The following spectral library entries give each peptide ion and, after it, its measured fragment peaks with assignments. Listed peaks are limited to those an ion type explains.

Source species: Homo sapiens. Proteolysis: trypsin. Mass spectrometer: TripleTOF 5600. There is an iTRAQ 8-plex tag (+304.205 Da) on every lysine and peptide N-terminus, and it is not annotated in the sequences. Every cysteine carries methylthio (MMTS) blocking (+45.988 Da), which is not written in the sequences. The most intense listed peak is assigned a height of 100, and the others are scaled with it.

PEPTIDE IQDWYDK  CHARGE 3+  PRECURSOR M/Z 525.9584
136.076 [56%] = Y immonium
159.092 [100%] = W immonium
244.092 [6%] = QD internal
274.119 [7%] = DW-CO internal
302.113 [3%] = DW internal
305.209 [28%] = whole tag
390.302 [9%] = a1
418.293 [55%] = b1
451.316 [62%] = y1
546.355 [17%] = b2
548.334 [4%] = y2-H2O
566.345 [48%] = y2
661.378 [69%] = b3
729.404 [19%] = y3
819.466 [7%] = a4
847.460 [9%] = b4
Est. probability: 99%

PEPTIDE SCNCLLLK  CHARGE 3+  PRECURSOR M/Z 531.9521
264.047 [4%] = CN internal
282.707 [3%] = y2++
305.210 [11%] = whole tag
392.244 [18%] = b1
451.316 [100%] = y1
513.242 [3%] = a2
523.226 [3%] = b2-H2O
541.239 [11%] = b2
564.400 [70%] = y2
627.285 [4%] = a3
637.270 [3%] = b3-H2O
655.281 [72%] = b3
677.482 [29%] = y3
804.282 [73%] = b4
889.368 [12%] = a5
917.365 [38%] = b5
1002.456 [2%] = a6
1030.447 [15%] = b6
Est. probability: 99%

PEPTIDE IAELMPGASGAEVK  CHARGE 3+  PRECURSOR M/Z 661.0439
104.053 [11%] = M immonium
127.087 [7%] = PG-CO internal
155.083 [31%] = PG internal
226.120 [24%] = PGA internal
229.116 [9%] = EV internal
390.299 [6%] = a1
418.294 [37%] = b1
441.207 [8%] = PGASGA internal
451.321 [76%] = y1
489.334 [22%] = b2
550.384 [40%] = y2
560.319 [12%] = y9++
590.379 [8%] = a3
618.375 [69%] = b3
731.460 [100%] = b4
750.455 [5%] = y4
807.492 [11%] = y5
834.508 [5%] = a5
862.506 [65%] = b5
894.518 [12%] = y6
1016.595 [5%] = b7
1022.574 [5%] = y8
1119.616 [6%] = y9
Est. probability: 99%

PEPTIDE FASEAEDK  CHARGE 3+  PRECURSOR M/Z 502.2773
102.056 [32%] = E immonium
199.071 [20%] = SE-H2O internal
217.083 [11%] = SE internal
424.288 [29%] = a1
451.317 [100%] = y1
452.278 [98%] = b1
523.313 [65%] = b2
566.344 [59%] = y2
592.342 [49%] = b3-H2O
610.348 [26%] = b3
677.368 [15%] = y3-H2O
695.394 [21%] = y3
711.398 [13%] = a4
721.378 [19%] = b4-H2O
739.387 [55%] = b4
810.423 [17%] = b5
Est. probability: 99%